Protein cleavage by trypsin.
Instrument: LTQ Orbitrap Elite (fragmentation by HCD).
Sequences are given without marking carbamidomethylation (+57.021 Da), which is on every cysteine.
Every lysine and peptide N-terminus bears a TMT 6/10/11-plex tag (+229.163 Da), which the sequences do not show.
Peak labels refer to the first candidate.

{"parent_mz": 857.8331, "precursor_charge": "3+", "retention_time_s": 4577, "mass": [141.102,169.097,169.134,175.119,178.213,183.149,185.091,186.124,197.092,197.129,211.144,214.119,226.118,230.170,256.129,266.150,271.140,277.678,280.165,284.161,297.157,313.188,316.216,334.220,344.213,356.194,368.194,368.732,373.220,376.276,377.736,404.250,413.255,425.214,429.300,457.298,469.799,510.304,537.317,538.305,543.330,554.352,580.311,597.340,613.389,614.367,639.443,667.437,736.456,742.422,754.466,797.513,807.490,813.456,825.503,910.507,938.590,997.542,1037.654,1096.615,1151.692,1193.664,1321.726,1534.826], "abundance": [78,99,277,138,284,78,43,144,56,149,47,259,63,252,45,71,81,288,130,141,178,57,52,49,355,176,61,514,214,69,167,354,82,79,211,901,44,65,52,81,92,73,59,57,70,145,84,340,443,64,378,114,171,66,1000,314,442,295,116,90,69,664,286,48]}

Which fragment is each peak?
ion	m/z
y1	175.119
y3	373.220
y5	543.330
y6	614.367
y7	742.422
y8	813.456
y9	910.507
y10	997.542
y11	1096.615
y12	1193.664
y12++	597.340
y14	1321.726
y16	1534.826
b1	344.213
b2	457.298
b3	554.352
b4	667.437
b5	754.466
b6	825.503
b7	938.590
b8	1037.654
b9	1151.692
y3-NH3	356.194
b3-NH3	537.317
b5-H2O	736.456
b6-H2O	807.490
a1	316.216
a2	429.300
a4	639.443
a6	797.513
internal-AP-CO	141.102
internal-AP	169.097
internal-PV-CO	169.134
internal-LP-CO	183.149
internal-SP	185.091
internal-VN-CO	186.124
internal-PV	197.129
internal-LP	211.144
internal-VN	214.119
internal-GAP	226.118
internal-SPA	256.129
internal-PVS-H2O	266.150
internal-NVG	271.140
internal-PVS	284.161
internal-PAQ	297.157
internal-VNV	313.188
internal-PAQA	368.194
internal-PAQAG	425.214
internal-PVSPAQ	580.311
intact tag	230.170

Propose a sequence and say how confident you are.
NLPISALVNVGAPVSPAQAGLPTR 0.99

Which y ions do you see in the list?
y1, y3, y5, y6, y7, y8, y9, y10, y11, y12, y14 and y16.

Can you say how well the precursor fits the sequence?
Referenced to the computed m/z of 857.8322, the error is +1.1 ppm.

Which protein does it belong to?
Nascent polypeptide-associated complex subunit alpha, muscle-specific form (Naca, P70670), residues 480 to 503.

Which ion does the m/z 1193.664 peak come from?
m/z: 1193.664 | Ion: y12 | Description: the last 12 residues (PVSPAQAGLPTR), charge 1+